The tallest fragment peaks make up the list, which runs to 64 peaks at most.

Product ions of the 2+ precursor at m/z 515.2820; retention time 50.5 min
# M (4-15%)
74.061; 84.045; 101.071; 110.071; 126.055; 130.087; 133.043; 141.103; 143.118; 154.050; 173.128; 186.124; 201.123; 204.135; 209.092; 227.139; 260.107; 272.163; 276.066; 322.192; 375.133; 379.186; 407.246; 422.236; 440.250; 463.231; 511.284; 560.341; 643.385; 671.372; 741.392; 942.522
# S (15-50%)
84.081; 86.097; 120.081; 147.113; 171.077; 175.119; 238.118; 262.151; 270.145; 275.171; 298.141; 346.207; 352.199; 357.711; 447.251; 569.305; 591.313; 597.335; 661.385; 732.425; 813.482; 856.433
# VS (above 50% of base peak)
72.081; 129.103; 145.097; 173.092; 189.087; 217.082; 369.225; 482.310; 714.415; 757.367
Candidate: no confident match

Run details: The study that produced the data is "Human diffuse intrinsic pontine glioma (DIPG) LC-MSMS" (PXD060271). The sample material stems from Homo sapiens. Digested with trypsin. Fragmentation: HCD; instrument: Q Exactive HF.